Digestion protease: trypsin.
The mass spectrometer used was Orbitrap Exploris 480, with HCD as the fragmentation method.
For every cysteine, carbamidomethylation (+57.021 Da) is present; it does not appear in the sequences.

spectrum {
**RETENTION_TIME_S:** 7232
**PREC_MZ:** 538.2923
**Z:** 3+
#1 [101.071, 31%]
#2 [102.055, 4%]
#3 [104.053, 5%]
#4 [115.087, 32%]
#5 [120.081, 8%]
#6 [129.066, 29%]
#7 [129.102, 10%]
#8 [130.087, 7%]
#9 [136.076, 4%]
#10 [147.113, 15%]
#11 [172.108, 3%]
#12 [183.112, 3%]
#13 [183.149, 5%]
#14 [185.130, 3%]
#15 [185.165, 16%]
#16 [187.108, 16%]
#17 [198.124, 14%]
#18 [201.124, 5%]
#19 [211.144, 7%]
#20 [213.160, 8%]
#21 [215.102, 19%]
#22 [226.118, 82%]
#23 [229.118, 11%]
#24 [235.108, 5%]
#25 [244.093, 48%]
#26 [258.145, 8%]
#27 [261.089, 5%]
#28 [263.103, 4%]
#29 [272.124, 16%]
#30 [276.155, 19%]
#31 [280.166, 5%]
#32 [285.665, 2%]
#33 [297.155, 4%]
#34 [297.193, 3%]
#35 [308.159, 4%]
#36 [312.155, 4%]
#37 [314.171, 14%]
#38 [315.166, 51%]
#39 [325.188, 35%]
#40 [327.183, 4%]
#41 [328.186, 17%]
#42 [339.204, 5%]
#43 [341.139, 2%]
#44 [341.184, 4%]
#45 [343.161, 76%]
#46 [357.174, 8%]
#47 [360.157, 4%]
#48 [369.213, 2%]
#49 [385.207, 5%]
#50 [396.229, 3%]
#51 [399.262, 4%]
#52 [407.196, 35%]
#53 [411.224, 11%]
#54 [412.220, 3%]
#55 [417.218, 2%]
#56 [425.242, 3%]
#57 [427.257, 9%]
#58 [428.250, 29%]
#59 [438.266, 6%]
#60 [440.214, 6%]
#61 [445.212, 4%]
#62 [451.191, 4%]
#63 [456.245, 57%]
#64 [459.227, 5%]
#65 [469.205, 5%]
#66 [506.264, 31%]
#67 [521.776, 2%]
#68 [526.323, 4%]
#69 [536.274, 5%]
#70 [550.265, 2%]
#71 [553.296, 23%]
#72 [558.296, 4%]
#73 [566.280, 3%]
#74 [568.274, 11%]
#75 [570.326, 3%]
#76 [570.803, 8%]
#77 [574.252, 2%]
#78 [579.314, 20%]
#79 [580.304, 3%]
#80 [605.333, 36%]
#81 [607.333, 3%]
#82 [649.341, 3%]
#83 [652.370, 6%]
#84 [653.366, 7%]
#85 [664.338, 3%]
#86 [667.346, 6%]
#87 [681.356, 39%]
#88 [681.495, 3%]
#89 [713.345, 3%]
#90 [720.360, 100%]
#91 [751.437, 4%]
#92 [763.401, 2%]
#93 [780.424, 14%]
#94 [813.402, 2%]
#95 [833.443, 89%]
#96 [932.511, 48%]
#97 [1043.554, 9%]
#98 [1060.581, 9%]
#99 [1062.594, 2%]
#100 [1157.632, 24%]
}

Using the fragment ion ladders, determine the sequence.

With m/z 538.2923 and charge 3+, the precursor has a neutral mass of 1611.855 Da.

The y ladder begins at 19.018 (water plus a proton) and is read from the C-terminus:
y1 147.113: +128.095 = K
y2 276.155: +129.042 = E
y3 407.196: +131.041 = M
y4 506.264: +99.068 = V
y5 605.333: +99.069 = V
y6 720.360: +115.027 = D
y7 833.443: +113.083 = L/I
y8 932.511: +99.068 = V
y10 1157.632: +225.121 = tentatively P + Q, order unknown
Beyond the last y ion, up to the whole peptide (MH+): 455.23 = an open gap

b series, read from the N-terminus, beginning at a proton (1.007):
b ion 129.066: +128.059 = tentatively Q, or A + G, order unknown
b ion 244.093: +115.027 = D
b ion 343.161: +99.068 = V
b ion 456.245: +113.084 = L/I
b ion 553.296: +97.051 = P
b ion 681.356: +128.060 = Q
b ion 780.424: +99.068 = V

That gives <128.059>DVLPQVLDVVMEK; these steps do not settle the rest. Mass does not tell L from I, so L stands for either.

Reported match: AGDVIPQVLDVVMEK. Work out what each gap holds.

AG accounts for the 128.059 gap (calc. 128.059).
The whole peptide comes to 1611.854 Da, against 1611.855 measured.

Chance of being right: 99%
What each peak is: 101.071 (a2), 102.055 (E immonium), 104.053 (M immonium), 129.066 (b2), 129.102 (y1-H2O), 130.087 (y1-NH3), 147.113 (y1), 183.149 (internal-IP-CO), 185.165 (internal-VI-CO), 187.108 (internal-DV-CO), 198.124 (internal-PQ-CO), 201.124 (internal-LD-CO), 211.144 (internal-IP), 213.160 (internal-VI), 215.102 (internal-DV), 226.118 (internal-PQ), 229.118 (internal-LD), 244.093 (b3), 258.145 (y2-H2O), 261.089 (internal-ME), 272.124 (internal-GDV), 276.155 (y2), 314.171 (internal-DVV), 315.166 (a4), 325.188 (internal-PQV), 328.186 (internal-DVI), 339.204 (internal-IPQ), 343.161 (b4), 360.157 (internal-VME), 385.207 (internal-GDVI), 407.196 (y3), 425.242 (internal-DVIP), 427.257 (internal-VLDV), 428.250 (a5), 445.212 (internal-DVVM), 456.245 (b5), 459.227 (internal-VVME), 506.264 (y4), 553.296 (b6), 570.803 (y10-NH3++), 579.314 (y10++), 605.333 (y5), 652.370 (internal-PQVLDV), 653.366 (a7), 681.356 (b7), 720.360 (y6), 763.401 (b8-NH3), 780.424 (b8), 833.443 (y7), 932.511 (y8), 1157.632 (y10)